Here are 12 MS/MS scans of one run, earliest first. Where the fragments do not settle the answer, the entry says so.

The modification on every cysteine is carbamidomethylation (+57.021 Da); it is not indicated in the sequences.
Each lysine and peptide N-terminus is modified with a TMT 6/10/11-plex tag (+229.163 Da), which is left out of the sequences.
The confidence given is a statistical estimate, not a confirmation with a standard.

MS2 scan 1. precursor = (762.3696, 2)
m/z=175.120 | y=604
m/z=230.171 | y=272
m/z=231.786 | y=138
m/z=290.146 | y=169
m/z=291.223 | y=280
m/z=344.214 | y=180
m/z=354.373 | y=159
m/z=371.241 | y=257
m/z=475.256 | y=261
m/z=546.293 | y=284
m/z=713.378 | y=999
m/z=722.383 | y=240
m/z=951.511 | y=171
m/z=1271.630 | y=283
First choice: NMAPSQQS(ph)PVR (80%); else NMAPS(ph)QQSPVR (20%)
The site of the modification is ambiguous.
Neutral mass: 1522.725 Da
Fragment matches, assuming the first:
175.12	y1
230.17	cleaved tag
344.21	b1
371.24	y3
475.26	b2
546.29	b3
713.38	precursor-H3PO4(2+)
951.51	y9-H3PO4

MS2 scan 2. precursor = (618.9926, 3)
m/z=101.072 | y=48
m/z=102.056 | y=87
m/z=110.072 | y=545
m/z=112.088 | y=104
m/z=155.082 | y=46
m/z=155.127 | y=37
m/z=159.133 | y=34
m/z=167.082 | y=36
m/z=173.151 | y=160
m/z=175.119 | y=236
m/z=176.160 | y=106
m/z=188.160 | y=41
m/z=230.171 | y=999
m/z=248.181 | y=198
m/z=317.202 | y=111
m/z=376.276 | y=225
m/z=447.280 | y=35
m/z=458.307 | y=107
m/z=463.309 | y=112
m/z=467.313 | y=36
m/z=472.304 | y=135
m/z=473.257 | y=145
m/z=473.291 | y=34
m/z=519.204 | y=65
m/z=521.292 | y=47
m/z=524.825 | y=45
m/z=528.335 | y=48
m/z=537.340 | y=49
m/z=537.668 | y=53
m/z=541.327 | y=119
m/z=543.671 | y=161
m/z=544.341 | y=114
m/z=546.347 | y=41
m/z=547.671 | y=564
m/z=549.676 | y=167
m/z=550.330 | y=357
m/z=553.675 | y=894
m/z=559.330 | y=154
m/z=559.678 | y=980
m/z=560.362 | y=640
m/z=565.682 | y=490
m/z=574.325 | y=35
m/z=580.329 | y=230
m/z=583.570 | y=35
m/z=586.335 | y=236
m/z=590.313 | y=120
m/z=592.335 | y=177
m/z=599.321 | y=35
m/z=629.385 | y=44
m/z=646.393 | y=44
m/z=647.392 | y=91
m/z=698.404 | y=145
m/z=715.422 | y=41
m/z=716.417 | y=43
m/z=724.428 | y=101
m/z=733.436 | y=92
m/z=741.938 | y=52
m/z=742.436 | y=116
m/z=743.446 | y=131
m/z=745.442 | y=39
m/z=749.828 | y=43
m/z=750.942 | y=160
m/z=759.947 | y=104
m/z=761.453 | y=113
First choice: SS(ph)SLKS(ph)SPSK (35%); else SS(ph)SLKSS(ph)PSK (25%); else SSS(ph)LKS(ph)SPSK (15%); else SSS(ph)LKSS(ph)PSK (15%)
The site of the modification is ambiguous.
Neutral mass: 1853.956 Da
Fragment matches, assuming the first:
230.17	cleaved tag
317.20	b1
376.28	y1
463.31	y2
472.30	b5-H3PO4(2+)
473.26	b3-H3PO4
521.29	b5(2+)
537.34	y6-H3PO4(2+)
560.36	y3
586.34	y6(2+)
599.32	b7-H3PO4(2+)
629.39	y4-H2O
647.39	y4
716.42	y5-H3PO4

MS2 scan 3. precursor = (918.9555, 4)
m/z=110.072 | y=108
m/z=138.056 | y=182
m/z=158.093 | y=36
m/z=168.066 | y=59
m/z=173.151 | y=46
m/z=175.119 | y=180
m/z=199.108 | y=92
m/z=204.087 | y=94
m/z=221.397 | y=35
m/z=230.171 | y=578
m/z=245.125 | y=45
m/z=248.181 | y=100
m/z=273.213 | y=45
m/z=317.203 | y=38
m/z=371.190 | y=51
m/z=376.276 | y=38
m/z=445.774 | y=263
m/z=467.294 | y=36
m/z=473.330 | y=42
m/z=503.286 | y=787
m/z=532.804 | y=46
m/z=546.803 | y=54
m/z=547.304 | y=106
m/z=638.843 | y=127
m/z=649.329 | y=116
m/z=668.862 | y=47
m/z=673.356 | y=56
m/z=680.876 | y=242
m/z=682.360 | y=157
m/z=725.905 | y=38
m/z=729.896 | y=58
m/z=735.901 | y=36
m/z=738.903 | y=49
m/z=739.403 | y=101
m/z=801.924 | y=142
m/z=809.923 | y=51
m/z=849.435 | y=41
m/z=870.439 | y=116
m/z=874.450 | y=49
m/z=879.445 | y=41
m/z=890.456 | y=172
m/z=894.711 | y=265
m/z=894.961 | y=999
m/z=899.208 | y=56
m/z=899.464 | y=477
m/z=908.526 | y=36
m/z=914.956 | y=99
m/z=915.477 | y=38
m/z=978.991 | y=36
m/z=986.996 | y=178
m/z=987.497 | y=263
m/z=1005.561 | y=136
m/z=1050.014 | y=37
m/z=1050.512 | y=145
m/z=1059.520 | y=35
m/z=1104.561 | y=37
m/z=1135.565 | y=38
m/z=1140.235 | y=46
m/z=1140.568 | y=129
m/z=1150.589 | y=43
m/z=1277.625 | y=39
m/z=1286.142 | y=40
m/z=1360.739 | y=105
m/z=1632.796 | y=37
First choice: STKDDSPSSLGS(ph)PEEEQPKQETGASASR (85%); else another sequence or form (15%)
Modifications: phosphorylation on S12
Elemental formula: C140[13C]12H250N38[15N]3O61P
Share of listed intensity explained: 46%
Neutral mass: 3671.793 Da
Fragment matches:
158.09	y1-NH3
175.12	y1
230.17	cleaved tag
245.13	y2-NH3
317.20	b1
445.77	b4(2+)
503.29	b5(2+)
546.80	b6(2+)
638.84	b8(2+)
649.33	y7
673.36	b9-H2O(2+)
680.88	y11(2+)
682.36	b9(2+)
729.90	b10-H2O(2+)
735.90	y12-H2O(2+)
738.90	b10(2+)
801.92	b12-H3PO4(2+)
987.00	y16(2+)
987.50	y16(2+) M+1
1005.56	b5
1050.01	y18-H3PO4(2+)
1360.74	y11

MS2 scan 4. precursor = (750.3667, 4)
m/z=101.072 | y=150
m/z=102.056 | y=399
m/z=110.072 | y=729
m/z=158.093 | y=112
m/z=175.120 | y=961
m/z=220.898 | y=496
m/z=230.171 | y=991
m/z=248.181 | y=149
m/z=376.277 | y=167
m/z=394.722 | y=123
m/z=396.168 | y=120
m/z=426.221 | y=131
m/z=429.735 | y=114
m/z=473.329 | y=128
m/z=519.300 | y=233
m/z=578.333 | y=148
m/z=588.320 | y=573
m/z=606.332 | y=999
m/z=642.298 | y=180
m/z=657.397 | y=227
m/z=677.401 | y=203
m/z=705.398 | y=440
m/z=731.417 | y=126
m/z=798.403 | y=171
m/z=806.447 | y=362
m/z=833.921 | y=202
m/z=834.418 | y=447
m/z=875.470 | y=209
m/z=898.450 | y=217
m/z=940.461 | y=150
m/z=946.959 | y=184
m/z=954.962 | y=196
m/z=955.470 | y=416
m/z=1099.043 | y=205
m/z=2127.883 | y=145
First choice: TSTSVTSVNQAS(ph)TSRLEGLQSENHR (35%); else TSTSVTSVNQASTS(ph)RLEGLQSENHR (30%); else TSTSVTSVNQAST(ph)SRLEGLQSENHR (25%)
The site of the modification is ambiguous.
Neutral mass: 2997.438 Da
Fragment matches, assuming the first:
101.07	imm(Q)
102.06	imm(E)
110.07	imm(H)
158.09	y1-NH3
175.12	y1
230.17	cleaved tag
426.22	y3
519.30	b3
578.33	a4
588.32	b4-H2O
606.33	b4
642.30	y5
677.40	a5
705.40	b5
798.40	y14-H3PO4(2+)
806.45	b6
833.92	y15-H3PO4(2+)
875.47	b7-H2O
940.46	y8
954.96	y17-H3PO4(2+)
955.47	y17-H3PO4(2+) M+1

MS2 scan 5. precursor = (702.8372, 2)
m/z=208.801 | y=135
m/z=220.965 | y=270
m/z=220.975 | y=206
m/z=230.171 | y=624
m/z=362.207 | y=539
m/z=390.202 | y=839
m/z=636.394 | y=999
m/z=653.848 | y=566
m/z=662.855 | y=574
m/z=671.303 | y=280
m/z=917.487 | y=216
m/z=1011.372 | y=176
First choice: CPS(ph)DPYK (90%)
Modifications: phosphorylation on S3
Elemental formula: C53[13C]8H96N11[15N]2O20PS
Share of listed intensity explained: 78%
Neutral mass: 1403.660 Da
Fragment matches:
230.17	cleaved tag
362.21	a1
390.20	b1
636.39	y3
653.85	precursor-H3PO4(2+)
671.30	b4-H3PO4
917.49	y6-H3PO4
1011.37	b6-H2O

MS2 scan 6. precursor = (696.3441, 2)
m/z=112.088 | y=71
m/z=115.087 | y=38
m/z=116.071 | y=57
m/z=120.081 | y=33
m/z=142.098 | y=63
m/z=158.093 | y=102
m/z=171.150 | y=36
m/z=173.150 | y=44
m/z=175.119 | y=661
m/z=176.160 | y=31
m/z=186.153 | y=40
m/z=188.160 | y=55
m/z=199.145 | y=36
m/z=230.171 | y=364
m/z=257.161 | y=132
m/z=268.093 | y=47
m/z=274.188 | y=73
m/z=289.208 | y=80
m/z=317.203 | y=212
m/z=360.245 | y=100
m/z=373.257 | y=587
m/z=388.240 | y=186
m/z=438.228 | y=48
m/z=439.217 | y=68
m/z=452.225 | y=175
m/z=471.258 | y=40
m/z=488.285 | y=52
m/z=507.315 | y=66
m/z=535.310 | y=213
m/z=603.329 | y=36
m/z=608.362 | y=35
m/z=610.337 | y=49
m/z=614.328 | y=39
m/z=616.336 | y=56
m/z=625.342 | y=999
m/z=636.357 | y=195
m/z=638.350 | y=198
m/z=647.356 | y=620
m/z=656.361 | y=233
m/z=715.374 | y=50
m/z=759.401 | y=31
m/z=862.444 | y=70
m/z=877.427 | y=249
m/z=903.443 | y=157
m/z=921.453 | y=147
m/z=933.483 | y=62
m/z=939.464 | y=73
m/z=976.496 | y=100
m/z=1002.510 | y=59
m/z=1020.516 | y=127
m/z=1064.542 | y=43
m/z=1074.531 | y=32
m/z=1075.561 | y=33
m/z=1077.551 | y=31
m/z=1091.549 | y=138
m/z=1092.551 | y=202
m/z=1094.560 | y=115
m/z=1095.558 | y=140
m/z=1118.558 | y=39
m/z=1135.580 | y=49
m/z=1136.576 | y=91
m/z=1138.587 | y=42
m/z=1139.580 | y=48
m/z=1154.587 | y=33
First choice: SAFTTS(ph)DVVR (60%); else SAFTT(ph)SDVVR (35%)
The site of the modification is ambiguous.
Neutral mass: 1390.674 Da
Fragment matches, assuming the first:
112.09	imm(R-NH3)
120.08	imm(F)
158.09	y1-NH3
171.15	int VV-CO
175.12	y1
199.15	int VV
230.17	cleaved tag
257.16	y2-NH3
274.19	y2
289.21	a1
317.20	b1
360.25	a2
373.26	y3
388.24	b2
471.26	y4-NH3
488.29	y4
507.32	a3
535.31	b3
608.36	a4
636.36	b4
647.36	precursor-H3PO4(2+)
759.40	y7-H3PO4
921.45	b7-H3PO4
1020.52	b8-H3PO4

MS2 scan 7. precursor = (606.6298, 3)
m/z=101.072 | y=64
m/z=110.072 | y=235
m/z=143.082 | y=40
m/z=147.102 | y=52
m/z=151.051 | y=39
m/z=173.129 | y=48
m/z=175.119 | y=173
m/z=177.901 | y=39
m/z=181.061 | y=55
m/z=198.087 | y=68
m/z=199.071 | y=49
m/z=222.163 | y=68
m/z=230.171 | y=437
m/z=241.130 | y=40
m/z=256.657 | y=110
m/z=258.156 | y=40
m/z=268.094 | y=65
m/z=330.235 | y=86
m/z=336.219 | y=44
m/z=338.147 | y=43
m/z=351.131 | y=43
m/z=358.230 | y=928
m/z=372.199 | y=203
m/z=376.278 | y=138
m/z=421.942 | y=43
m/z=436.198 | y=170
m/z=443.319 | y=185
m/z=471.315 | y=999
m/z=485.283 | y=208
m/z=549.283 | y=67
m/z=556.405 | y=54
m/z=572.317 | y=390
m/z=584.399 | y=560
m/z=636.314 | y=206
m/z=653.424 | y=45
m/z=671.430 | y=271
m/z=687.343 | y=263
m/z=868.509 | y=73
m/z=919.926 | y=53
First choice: QILSQS(ph)TDSLNM(ox)R (55%); else QILSQST(ph)DSLNM(ox)R (45%)
The site of the modification is ambiguous.
Neutral mass: 1816.868 Da
Fragment matches, assuming the first:
101.07	imm(Q)
175.12	y1
230.17	cleaved tag
258.16	y2-CH4SO
330.24	a1
358.23	b1
372.20	y3-CH4SO
436.20	y3
443.32	a2
471.32	b2
485.28	y4-CH4SO
549.28	y4
556.41	a3
572.32	y5-CH4SO
584.40	b3
636.31	y5
653.42	b4-H2O
671.43	b4
687.34	y6-CH4SO
868.51	b6-H3PO4

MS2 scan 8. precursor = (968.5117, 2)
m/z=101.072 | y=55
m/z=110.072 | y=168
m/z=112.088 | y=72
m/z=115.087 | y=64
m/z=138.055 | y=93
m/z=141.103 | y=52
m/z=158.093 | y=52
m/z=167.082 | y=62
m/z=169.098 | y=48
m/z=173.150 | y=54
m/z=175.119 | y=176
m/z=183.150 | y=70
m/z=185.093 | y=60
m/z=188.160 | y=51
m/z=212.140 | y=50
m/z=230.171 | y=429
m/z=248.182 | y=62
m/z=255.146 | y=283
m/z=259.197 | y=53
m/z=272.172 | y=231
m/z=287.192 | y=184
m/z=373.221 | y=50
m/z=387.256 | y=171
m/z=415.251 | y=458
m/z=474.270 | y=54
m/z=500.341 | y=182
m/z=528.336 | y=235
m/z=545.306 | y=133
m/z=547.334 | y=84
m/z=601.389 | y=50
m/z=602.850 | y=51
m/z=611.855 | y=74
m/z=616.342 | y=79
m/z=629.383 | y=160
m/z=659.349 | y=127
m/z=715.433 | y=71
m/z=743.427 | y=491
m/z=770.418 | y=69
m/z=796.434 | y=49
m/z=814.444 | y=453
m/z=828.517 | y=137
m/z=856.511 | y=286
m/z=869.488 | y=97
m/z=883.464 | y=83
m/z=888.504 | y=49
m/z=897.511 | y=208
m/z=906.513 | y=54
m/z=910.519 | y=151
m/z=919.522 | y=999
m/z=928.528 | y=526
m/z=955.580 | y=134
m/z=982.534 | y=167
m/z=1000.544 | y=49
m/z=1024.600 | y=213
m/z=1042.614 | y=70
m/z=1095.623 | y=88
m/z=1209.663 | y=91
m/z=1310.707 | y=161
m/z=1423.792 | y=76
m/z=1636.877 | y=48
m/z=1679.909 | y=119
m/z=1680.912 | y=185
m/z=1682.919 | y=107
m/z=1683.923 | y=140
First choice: GQLTNIVS(ph)PTAATTPR (95%)
Modifications: phosphorylation on S8
Elemental formula: C77[13C]4H140N22[15N]O29P
Share of listed intensity explained: 68%
Neutral mass: 1935.009 Da
Fragment matches:
101.07	imm(Q)
112.09	imm(R-NH3)
158.09	y1-NH3
175.12	y1
230.17	cleaved tag
255.15	y2-NH3
259.20	a1
272.17	y2
287.19	b1
373.22	y3
387.26	a2
415.25	b2
474.27	y4
500.34	a3
528.34	b3
545.31	y5
601.39	a4
616.34	y6
629.38	b4
715.43	a5
743.43	b5
796.43	y8-H2O
814.44	y8
828.52	a6
856.51	b6
883.46	y9-H3PO4
919.52	precursor-H3PO4(2+)
955.58	b7
982.53	y10-H3PO4
1024.60	b8-H3PO4
1095.62	y11-H3PO4
1209.66	y12-H3PO4
1310.71	y13-H3PO4
1423.79	y14-H3PO4

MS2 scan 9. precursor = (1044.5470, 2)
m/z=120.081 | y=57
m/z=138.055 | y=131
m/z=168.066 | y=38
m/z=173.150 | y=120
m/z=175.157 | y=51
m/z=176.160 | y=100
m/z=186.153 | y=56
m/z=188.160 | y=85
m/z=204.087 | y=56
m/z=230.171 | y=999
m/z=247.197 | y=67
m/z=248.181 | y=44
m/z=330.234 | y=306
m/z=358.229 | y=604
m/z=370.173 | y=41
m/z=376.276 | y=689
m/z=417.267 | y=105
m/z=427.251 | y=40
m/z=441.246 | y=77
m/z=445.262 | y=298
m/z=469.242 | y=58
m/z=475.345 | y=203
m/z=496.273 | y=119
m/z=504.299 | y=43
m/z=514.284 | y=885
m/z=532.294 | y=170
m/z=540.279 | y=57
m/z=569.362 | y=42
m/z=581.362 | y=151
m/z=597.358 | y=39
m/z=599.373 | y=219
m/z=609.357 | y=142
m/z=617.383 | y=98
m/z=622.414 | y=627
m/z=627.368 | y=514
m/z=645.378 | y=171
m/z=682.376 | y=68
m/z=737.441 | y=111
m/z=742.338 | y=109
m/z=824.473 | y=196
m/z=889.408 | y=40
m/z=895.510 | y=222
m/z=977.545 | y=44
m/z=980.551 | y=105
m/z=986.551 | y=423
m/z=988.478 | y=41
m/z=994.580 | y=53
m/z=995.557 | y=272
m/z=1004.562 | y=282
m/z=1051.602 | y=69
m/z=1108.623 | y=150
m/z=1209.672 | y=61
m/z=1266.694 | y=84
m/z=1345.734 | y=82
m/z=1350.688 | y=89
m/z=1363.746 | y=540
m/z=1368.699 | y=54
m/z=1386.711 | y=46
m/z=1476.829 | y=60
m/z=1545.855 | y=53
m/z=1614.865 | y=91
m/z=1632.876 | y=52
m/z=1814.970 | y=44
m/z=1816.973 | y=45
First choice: QSS(ph)LPGTGGVASDFVK (99%)
Modifications: phosphorylation on S3
Elemental formula: C83[13C]8H149N20[15N]2O31P
Share of listed intensity explained: 69%
Neutral mass: 2087.079 Da
Fragment matches:
120.08	imm(F)
230.17	cleaved tag
330.23	a1
358.23	b1
370.17	int PGTGG
376.28	y1
417.27	a2
427.25	b2-H2O
445.26	b2
469.24	int PGTGGV
475.35	y2
514.28	b3-H3PO4
622.41	y3
627.37	b4-H3PO4
682.38	y12(2+)
737.44	y4
824.47	y5
895.51	y6
977.55	y7-NH3
994.58	y7
995.56	precursor-H3PO4(2+)
1051.60	y8
1108.62	y9
1209.67	y10
1266.69	y11
1345.73	y12-H2O
1363.75	y12
1368.70	b13-H3PO4
1476.83	y13
1545.86	y14-H3PO4
1632.88	y15-H3PO4

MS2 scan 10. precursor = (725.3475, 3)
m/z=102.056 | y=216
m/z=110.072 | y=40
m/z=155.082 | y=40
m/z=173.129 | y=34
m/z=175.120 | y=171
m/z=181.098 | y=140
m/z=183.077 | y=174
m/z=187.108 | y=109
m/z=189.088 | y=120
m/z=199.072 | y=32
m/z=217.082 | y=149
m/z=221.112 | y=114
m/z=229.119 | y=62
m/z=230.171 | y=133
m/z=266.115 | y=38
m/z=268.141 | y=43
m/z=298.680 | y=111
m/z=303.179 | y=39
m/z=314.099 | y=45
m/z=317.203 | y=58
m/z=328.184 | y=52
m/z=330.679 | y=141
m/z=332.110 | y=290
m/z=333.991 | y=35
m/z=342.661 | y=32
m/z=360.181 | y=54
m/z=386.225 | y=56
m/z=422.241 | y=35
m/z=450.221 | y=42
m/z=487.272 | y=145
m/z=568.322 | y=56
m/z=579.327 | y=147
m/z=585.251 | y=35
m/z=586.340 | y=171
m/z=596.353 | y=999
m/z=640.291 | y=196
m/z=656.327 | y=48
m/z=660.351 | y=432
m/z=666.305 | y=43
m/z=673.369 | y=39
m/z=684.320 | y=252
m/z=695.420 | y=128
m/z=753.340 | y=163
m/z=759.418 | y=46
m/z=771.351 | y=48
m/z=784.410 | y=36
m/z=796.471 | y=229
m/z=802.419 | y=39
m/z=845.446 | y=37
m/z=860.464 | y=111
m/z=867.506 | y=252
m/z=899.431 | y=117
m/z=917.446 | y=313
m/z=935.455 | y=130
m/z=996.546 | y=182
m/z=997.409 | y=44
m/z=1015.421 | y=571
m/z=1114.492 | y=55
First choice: SS(ph)TVSEDVEATVPM(ox)LQR (95%)
Modifications: phosphorylation on S2 and oxidation on M14
Elemental formula: C84[13C]4H150N22[15N]O36PS
Share of listed intensity explained: 73%
Neutral mass: 2173.021 Da
Fragment matches:
102.06	imm(E)
175.12	y1
230.17	cleaved tag
298.68	y5-CH4SO(2+)
303.18	y2
314.10	int SED-H2O
317.20	b1
330.68	y5(2+)
332.11	int SED
386.23	b2-H3PO4
487.27	b3-H3PO4
585.25	b3
586.34	b4-H3PO4
596.35	y5-CH4SO
656.33	a4
660.35	y5
666.31	b4-H2O
673.37	b5-H3PO4
684.32	b4
695.42	y6-CH4SO
753.34	b5-H2O
759.42	y6
771.35	b5
796.47	y7-CH4SO
802.42	b6-H3PO4
860.46	y7
867.51	y8-CH4SO
917.45	b7-H3PO4
996.55	y9-CH4SO
997.41	b7-H2O
1015.42	b7
1114.49	b8

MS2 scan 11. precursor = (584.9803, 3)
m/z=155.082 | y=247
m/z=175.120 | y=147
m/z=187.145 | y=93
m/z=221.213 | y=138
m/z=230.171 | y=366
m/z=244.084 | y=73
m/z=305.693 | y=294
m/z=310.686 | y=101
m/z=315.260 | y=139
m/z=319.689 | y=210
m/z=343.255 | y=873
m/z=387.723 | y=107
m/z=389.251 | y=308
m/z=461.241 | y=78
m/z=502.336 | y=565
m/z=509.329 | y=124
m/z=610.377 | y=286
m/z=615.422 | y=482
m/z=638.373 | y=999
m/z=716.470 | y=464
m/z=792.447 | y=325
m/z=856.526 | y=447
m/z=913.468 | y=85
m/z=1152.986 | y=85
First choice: LPS(ph)EPGM(ox)TLLTIR (99%)
Modifications: phosphorylation on S3 and oxidation on M7
Elemental formula: C71[13C]4H131N17[15N]O25PS
Share of listed intensity explained: 78%
Neutral mass: 1751.919 Da
Fragment matches:
155.08	int PG
175.12	y1
230.17	cleaved tag
315.26	a1
343.26	b1
389.25	y3
502.34	y4
509.33	b3-H3PO4
615.42	y5
638.37	b4-H3PO4
716.47	y6
792.45	b6-H3PO4
856.53	y8-CH4SO

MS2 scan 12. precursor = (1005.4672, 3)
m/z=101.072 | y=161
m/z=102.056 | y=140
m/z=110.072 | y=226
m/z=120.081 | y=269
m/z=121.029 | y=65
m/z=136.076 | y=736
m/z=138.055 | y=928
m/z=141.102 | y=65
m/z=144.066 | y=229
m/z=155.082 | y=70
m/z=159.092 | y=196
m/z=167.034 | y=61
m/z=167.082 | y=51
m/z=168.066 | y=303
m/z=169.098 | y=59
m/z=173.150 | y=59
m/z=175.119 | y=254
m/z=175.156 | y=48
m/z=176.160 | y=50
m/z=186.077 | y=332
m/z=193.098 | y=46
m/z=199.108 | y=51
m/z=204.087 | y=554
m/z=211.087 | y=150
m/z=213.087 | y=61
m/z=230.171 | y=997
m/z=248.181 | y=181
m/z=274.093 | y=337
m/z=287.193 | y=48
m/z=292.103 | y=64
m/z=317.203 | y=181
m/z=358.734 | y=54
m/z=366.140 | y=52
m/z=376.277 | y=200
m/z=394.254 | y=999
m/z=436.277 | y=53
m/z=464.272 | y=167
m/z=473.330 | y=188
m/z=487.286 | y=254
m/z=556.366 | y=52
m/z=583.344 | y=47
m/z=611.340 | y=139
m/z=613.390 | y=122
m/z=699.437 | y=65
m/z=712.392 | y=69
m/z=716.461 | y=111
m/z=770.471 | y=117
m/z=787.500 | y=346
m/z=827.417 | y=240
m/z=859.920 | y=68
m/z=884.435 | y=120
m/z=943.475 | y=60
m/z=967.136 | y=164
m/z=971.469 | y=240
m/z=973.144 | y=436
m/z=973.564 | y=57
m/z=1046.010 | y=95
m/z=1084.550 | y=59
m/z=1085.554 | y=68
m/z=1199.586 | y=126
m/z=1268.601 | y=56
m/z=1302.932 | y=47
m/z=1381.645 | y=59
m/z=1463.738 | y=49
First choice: SFFTDGSLDSWGTS(ph)EDADAPSKR (40%); else SFFTDGSLDS(ph)WGTSEDADAPSKR (35%); else SFFTDGSLDSWGT(ph)SEDADAPSKR (25%)
The site of the modification is ambiguous.
Neutral mass: 3013.380 Da
Fragment matches, assuming the first:
102.06	imm(E)
120.08	imm(F)
159.09	imm(W)
175.12	y1
230.17	cleaved tag
317.20	b1
358.73	y4(2+)
394.25	y5(2+)
436.28	a2
464.27	b2
487.29	y7(2+)
583.34	a3
611.34	b3
613.39	int APSK
699.44	y4-NH3
712.39	b4
716.46	y4
770.47	y5-NH3
787.50	y5
827.42	b5
884.44	b6
943.48	a7
971.47	b7
973.56	y7
1084.55	b8
1085.55	b8 M+1
1199.59	b9
1268.60	b10-H2O

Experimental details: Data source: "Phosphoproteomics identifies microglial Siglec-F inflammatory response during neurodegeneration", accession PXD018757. Taxonomy: Mus musculus. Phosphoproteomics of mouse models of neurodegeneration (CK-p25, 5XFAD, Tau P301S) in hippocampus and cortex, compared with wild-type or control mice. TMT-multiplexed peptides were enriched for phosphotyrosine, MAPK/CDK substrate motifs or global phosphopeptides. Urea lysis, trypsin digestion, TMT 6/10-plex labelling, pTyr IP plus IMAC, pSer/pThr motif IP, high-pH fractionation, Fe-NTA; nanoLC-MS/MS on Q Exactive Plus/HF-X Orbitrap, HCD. The sample: method: TMT labelled, phosphopeptide enrichment, LC-MS/MS. Cleavage enzyme: trypsin. Fragmentation method: HCD.